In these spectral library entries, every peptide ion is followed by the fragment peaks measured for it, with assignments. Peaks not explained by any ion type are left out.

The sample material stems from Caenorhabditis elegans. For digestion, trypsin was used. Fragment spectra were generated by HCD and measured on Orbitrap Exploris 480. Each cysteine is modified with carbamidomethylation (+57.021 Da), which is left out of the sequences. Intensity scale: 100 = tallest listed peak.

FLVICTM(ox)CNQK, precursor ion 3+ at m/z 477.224
120.080;100 immonium F
129.101;12 y1-H2O+
130.086;7 y1-NH3+
133.042;8 immonium C(cam)
147.112;14 y1+
233.164;19 a2+
261.158;12 b2+
389.211;4 y3+
549.242;8 y4+
696.280;4 y5+
797.321;3 y6+
957.359;3 y7+
ID confidence: firm

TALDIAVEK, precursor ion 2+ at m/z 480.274
129.102;19 y1-H2O+
130.086;7 y1-NH3+
145.096;100 a2+
147.113;17 y1+
155.081;4 b2-H2O+
157.133;9 int AL-CO
173.091;54 b2+
185.127;5 int AL
201.122;8 int LD-CO
229.117;8 int LD
258.145;7 y2-H2O+
268.164;4 b3-H2O+
276.154;15 y2+
300.154;14 int ALD
342.200;6 int LDI
375.223;12 y3+
399.223;7 int DIAV
401.197;3 b4+
413.238;13 int ALDI
446.260;16 y4+
471.260;5 precursor-H2O++
559.344;18 y5+
674.368;39 y6+
787.453;50 y7+
858.487;12 y8+
ID confidence: firm